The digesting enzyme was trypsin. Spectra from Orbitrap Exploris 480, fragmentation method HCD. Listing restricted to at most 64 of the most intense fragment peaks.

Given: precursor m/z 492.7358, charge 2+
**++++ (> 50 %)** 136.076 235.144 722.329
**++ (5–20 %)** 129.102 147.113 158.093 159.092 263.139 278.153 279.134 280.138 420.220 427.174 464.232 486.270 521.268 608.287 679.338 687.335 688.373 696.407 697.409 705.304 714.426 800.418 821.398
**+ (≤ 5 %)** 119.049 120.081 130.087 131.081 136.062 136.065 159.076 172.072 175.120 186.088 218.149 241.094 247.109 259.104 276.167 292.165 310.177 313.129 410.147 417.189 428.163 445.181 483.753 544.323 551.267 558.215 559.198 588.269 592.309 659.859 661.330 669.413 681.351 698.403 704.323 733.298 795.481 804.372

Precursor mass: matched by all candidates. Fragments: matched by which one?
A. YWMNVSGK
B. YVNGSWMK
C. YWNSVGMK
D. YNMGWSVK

The answer is B, YVNGSWMK. For the b and y ions, the match counts are 2 for A, 8 for B, 4 for C and 2 for D.

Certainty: very strong
Assigned peaks: 147.113 (y1), 278.153 (y2), 464.232 (y3), 551.267 (y4), 608.287 (y5), 722.329 (y6), 821.398 (y7), 263.139 (b2), 129.102 (y1-H2O), 130.087 (y1-NH3), 704.323 (y6-H2O), 705.304 (y6-NH3), 804.372 (y7-NH3), 235.144 (a2), 172.072 (internal-NG), 241.094 (internal-NGS-H2O), 259.104 (internal-NGS), 445.181 (internal-NGSW), 136.076 (Imm-Y), 159.092 (Imm-W)